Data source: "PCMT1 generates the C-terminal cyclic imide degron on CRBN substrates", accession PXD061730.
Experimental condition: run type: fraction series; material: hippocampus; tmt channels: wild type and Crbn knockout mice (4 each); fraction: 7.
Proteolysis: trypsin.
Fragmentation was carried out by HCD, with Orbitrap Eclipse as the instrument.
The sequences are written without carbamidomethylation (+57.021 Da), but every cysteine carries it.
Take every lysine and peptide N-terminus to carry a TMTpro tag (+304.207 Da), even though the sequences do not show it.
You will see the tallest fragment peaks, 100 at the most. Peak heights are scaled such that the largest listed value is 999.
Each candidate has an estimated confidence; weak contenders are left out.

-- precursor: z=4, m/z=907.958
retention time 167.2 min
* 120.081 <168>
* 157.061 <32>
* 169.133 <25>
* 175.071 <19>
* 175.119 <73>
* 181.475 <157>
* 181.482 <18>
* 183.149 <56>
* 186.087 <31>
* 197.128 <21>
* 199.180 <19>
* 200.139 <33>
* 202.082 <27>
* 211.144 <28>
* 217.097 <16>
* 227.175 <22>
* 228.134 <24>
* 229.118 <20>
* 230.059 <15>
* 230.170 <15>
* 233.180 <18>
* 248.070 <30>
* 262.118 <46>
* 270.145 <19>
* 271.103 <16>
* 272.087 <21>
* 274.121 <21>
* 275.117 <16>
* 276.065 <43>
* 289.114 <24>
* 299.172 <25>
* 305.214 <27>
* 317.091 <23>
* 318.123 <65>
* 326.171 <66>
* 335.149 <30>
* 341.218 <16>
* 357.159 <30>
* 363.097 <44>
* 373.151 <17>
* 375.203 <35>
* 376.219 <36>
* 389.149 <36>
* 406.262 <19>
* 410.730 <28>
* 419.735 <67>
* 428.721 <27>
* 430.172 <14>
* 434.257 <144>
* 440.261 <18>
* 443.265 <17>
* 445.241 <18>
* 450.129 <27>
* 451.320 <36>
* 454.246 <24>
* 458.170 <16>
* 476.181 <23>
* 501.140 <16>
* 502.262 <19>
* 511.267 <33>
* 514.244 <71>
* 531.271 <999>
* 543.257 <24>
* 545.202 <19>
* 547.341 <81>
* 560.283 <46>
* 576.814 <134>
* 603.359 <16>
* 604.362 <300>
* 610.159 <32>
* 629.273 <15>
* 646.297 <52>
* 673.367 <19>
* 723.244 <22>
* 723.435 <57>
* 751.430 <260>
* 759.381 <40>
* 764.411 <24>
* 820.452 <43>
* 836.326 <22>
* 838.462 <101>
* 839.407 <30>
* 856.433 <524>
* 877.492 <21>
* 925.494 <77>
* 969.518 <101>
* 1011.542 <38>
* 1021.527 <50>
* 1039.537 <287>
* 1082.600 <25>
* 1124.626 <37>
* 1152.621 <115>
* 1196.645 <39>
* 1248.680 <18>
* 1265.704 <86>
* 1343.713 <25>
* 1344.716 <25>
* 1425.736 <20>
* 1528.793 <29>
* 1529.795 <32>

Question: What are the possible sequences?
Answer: ELGFSSNLLCSSCDLLGQFNLLPLDPVCR (high)

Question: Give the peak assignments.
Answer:
  175.119 y1
  335.149 y2
  531.271 y4
  646.297 y5
  759.381 y6
  856.433 y7
  428.721 y7(2+)
  969.518 y8
  1082.600 y9
  1196.645 y10
  1343.713 y11
  1528.793 y13
  434.257 b1
  547.341 b2
  604.362 b3
  751.430 b4
  838.462 b5
  925.494 b6
  1039.537 b7
  1152.621 b8
  1265.704 b9
  1425.736 b10
  318.123 y2-NH3
  514.244 y4-NH3
  629.273 y5-NH3
  839.407 y7-NH3
  820.452 b5-H2O
  1021.527 b7-H2O
  1248.680 b9-NH3
  406.262 a1
  723.435 a4
  1011.542 a7
  1124.626 a8
  157.061 int. SS-H2O
  169.133 int. PV-CO
  175.071 int. SS
  183.149 int. LP-CO
  186.087 int. GQ
  197.128 int. PV
  199.180 int. LL-CO
  200.139 int. NL-CO
  202.082 int. SN
  211.144 int. LP
  227.175 int. LL
  228.134 int. NL
  229.118 int. DL
  230.059 int. CS-H2O
  248.070 int. CS
  262.118 int. FN
  271.103 int. SSN-H2O
  274.121 int. LC
  276.065 int. CD
  289.114 int. SSN
  299.172 int. LGQ
  326.171 int. PLD
  341.218 int. NLL
  357.159 int. PVC
  363.097 int. SCD
  375.203 int. FNL
  389.149 int. CDL
  450.129 int. SSCD
  476.181 int. SCDL
  120.081 imm F
  305.214 whole tag
  1344.716 y11 isotope
  1529.795 y13 isotope

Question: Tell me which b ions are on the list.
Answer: b1, b2, b3, b4, b5, b6, b7, b8, b9 and b10.

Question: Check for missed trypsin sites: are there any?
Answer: None were missed.

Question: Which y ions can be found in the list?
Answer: y1, y2, y4, y5, y6, y7, y8, y9, y10, y11 and y13.

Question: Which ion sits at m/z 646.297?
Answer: m/z 646.297 is y5: the last 5 residues (DPVCR), charge 1+.